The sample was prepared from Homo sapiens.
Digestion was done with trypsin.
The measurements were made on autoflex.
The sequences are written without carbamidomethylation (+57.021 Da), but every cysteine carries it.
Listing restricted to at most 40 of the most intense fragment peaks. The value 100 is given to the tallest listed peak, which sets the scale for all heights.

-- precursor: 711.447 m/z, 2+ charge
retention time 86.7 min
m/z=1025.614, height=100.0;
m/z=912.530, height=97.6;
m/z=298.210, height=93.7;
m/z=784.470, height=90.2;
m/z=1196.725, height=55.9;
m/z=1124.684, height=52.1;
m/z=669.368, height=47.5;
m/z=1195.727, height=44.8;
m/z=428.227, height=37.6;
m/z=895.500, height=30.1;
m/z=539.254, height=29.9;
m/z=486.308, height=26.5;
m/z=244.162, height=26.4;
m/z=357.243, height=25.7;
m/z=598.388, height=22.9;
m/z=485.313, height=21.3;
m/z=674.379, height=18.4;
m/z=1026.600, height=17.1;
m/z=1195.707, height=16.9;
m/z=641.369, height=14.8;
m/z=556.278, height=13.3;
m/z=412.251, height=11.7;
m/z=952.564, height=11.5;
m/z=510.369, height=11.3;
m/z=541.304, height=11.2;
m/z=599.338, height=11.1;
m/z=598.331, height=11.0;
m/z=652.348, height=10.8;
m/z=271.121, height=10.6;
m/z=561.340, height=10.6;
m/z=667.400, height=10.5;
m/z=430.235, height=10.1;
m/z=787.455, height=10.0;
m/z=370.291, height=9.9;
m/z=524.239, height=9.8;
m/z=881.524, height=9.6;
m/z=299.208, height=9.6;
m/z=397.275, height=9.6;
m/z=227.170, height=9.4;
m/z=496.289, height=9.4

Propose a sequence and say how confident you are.
  ILAVLQWLQLPK (confidence 0.99)

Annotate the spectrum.
y8 = 1025.614 | y7 = 912.530 | b3 = 298.210 | y6 = 784.470 | y10 M+1 = 1196.725 | y9 = 1124.684 | y10 = 1195.727 | internal-LQW = 428.227 | y7-NH3 = 895.500 | y2 = 244.162 | y3 = 357.243 | y5 = 598.388 | y4 = 485.313 | b5 = 510.369 | b4 = 397.275